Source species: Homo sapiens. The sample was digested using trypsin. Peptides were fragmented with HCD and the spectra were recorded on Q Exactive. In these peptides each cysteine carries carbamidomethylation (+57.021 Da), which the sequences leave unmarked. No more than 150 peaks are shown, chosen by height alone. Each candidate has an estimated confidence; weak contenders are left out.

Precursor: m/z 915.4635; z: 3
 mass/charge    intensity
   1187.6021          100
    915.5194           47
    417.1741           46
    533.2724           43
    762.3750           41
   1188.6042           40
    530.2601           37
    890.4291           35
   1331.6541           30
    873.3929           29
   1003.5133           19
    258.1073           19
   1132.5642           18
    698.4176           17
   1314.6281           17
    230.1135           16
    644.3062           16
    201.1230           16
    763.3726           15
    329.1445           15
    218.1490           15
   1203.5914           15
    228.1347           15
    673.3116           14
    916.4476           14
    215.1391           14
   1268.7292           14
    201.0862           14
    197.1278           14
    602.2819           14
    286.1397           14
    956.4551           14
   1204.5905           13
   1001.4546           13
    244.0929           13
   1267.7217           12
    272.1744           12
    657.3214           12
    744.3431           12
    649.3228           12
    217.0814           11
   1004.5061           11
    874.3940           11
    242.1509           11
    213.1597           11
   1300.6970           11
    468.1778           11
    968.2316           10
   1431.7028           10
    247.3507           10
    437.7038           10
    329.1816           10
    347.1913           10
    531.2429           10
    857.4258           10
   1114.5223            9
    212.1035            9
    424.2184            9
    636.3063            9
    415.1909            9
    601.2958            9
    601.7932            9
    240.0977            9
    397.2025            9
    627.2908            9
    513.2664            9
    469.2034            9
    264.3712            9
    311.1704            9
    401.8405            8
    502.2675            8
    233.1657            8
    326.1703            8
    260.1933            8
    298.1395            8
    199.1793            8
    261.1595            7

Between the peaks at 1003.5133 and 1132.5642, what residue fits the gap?
The step is 129.0509; glutamate (E) has residue mass 129.0426 and matches it.

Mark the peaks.
y2+ +AK at 218.1490, y3+ +E at 347.1913, y4+ +W at 533.2724, y6+ +TQ at 762.3750, y7+ +Q at 890.4291, y8+ +L at 1003.5133, y8++ at 502.2675, y9+ +E at 1132.5642, y10+ +A at 1203.5914, y11+ +Q at 1331.6541, b5+ at 531.2429, b6+ +A at 602.2819, b7+ +A at 673.3116, b8+ +A at 744.3431, b9+ +E at 873.3929, b10+ +Q at 1001.4546, b11+ +L at 1114.5223, b13+ +SL at 1314.6281, y2-NH3+ at 201.1230, y3-H2O+ at 329.1816, y5-NH3+ at 644.3062, y11-H2O++ at 657.3214, int. AEQ at 329.1445, y6+ isotope at 763.3726, b9+ isotope at 874.3940, y10+ isotope at 1204.5905

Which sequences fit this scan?
1. VSTDQAAAEQLSLVQAELQTQWEAK - almost certain

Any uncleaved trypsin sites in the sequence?
The peptide contains none.

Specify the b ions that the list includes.
b5, b6, b7, b8, b9, b10, b11 and b13.

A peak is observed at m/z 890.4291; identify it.
m/z 890.4291 is labelled y7+, which refers to the last 7 residues (QTQWEAK), charge 1+.

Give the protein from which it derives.
FK506-binding protein 15 (FKBP15, Q5T1M5), residues 784 to 808.